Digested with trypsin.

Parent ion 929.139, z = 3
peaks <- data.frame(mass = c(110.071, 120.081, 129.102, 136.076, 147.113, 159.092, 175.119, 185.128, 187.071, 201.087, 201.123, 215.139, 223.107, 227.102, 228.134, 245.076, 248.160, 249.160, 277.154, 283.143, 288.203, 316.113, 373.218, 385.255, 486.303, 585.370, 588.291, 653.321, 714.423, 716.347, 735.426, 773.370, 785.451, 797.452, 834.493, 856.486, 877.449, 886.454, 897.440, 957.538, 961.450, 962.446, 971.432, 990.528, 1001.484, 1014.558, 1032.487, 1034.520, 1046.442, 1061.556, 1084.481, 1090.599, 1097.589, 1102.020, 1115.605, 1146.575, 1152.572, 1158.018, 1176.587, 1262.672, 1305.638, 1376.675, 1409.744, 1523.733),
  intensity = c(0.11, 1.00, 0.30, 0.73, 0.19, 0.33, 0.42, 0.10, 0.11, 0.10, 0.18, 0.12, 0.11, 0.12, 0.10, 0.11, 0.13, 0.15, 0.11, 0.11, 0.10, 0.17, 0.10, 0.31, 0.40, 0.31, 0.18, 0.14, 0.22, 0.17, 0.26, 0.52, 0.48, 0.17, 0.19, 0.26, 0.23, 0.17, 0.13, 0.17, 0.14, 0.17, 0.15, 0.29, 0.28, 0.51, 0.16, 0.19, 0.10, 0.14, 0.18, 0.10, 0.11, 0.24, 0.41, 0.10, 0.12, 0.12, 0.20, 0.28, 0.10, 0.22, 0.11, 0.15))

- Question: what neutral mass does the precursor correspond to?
  Subtract 1.00728 from the m/z and multiply the result by 3: 2784.395 Da.

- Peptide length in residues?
  Peptide length = 25 residues.

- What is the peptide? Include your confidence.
  * ITRDEVYIADEAFFTGTAAEVTPIR | high, 99%

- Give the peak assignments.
  imm(F)	120.081
imm(Y)	136.076
y1	175.119
IA internal	185.128
AD internal	187.071
EA internal	201.087
VT internal	201.123
b2	215.139
DE internal	245.076
YI-28 internal	249.160
YI internal	277.154
y2	288.203
ADE internal	316.113
y3	385.255
y4	486.303
y5	585.370
b11^2	653.321
y6	714.423
y7	785.451
y8	856.486
b7	877.449
y9	957.538
b8	990.528
y10	1014.558
b9	1061.556
y11-18	1097.589
y11	1115.605
b10	1176.587
y12	1262.672
b11	1305.638
b12	1376.675
y13	1409.744
b13	1523.733

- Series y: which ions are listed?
  y1, y2, y3, y4, y5, y6, y7, y8, y9, y10, y11, y12 and y13.

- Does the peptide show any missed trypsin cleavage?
  Missed sites: 1, after R3.

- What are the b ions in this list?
  b2, b7, b8, b9, b10, b11, b12 and b13.